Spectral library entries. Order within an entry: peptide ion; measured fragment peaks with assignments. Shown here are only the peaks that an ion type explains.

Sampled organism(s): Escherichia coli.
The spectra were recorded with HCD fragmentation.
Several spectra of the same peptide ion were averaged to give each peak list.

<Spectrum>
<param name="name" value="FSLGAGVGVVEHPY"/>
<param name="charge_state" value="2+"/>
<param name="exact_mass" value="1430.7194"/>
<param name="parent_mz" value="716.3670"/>
<peak_mz>120.081 136.076 186.088 207.113 217.098 228.134 235.109 242.149 258.147 279.134 299.172 329.183 330.180 366.177 398.185 416.193 545.237 644.309 800.394 956.481 1027.513 1084.547</peak_mz>
<y>999 253 77 306 201 82 383 109 158 486 283 90 141 196 217 244 121 215 428 290 93 225</y>
<label>"Imm-F" "Imm-Y" "int GAG" "a2" "b2-H2O" "int AGV" "b2" "int LGA" "int SLG" "y2" "int LGAG" "int SLGA" "b3-H2O" "int VEH" "y3-H2O" "y3" "y4" "y5" "y7" "y9" "y10" "y11"</label>
</Spectrum>
Reliability: 0.99

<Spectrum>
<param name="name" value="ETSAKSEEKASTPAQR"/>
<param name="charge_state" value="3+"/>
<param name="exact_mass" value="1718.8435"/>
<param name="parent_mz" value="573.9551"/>
<peak_mz>101.072 102.055 175.119 203.103 213.087 231.098 236.138 277.656 300.119 371.158 374.215 429.743 471.267 494.264 497.260 517.263 522.255 530.942 531.265 550.268 565.764 567.952 572.316 593.293 602.302 659.348 666.349 701.868 715.326 730.384 745.383 795.908 844.366 862.380</peak_mz>
<y>68 155 181 201 148 130 209 46 118 62 56 126 999 225 112 66 261 151 155 67 65 986 270 56 223 856 204 108 122 745 496 87 174 86</y>
<label>"Imm-Q" "a1" "y1" "a2" "b2-H2O" "b2" "y4²⁺" "y5-H2O²⁺" "b3-H2O" "b4-H2O" "y3" "y8²⁺" "y4" "y9²⁺" "y14³⁺" "b5" "b10-H2O²⁺" "y15³⁺" "b10²⁺" "y10-NH3²⁺" "b11-H2O²⁺" "precursor-H2O³⁺" "y5" "y11-H2O²⁺" "y11²⁺" "y6" "y12²⁺" "y13²⁺" "b7-H2O" "y7" "y14²⁺" "y15²⁺" "b8-H2O" "b8"</label>
</Spectrum>
Reliability: 0.99